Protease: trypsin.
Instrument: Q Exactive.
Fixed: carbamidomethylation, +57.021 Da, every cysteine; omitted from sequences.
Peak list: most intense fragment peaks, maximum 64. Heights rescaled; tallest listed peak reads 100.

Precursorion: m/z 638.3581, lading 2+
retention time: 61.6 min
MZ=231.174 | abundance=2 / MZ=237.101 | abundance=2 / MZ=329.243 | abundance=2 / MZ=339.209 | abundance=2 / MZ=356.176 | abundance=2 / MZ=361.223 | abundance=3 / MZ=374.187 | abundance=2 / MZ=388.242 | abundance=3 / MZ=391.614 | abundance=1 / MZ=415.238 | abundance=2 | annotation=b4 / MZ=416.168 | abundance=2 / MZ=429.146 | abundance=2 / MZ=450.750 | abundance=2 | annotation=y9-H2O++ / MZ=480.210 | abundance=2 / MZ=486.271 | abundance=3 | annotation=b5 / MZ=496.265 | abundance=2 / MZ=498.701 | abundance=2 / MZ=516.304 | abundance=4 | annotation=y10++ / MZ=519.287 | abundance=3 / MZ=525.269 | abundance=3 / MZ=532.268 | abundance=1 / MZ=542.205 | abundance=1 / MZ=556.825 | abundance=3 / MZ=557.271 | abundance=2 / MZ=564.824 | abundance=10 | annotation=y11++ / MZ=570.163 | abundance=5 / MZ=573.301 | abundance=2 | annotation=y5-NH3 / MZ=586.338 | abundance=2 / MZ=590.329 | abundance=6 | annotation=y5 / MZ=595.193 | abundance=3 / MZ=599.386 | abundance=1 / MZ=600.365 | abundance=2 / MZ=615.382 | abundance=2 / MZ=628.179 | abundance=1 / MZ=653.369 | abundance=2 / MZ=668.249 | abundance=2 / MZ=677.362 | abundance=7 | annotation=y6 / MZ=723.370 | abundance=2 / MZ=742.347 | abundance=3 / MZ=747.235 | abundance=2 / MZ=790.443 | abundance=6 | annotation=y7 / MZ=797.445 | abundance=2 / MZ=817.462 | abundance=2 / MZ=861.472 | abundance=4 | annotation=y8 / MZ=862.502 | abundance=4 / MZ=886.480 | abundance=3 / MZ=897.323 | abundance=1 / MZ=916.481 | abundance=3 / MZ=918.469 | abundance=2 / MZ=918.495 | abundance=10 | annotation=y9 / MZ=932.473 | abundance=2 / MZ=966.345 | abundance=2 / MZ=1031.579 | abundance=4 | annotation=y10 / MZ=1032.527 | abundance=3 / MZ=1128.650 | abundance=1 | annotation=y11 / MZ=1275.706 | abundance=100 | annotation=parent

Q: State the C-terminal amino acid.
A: The residue is arginine (R).

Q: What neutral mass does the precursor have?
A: The neutral mass is 1274.702 Da, from (m/z − 1.00728) × 2.

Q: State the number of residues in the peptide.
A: The peptide is 12 residues long.

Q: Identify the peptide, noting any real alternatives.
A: FPLGALSSITNR
Conf.: very high

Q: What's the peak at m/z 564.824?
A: That's y11++ at m/z 564.824, in other words the last 11 residues (PLGALSSITNR), charge 2+.

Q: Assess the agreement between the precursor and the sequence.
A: The expected m/z is 638.3564, making the error +2.6 ppm.

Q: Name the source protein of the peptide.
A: Uncharacterized protein (CHLRE_01g020350v5, A8HPU2), residues 91 to 102.

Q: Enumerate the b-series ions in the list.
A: b4 and b5.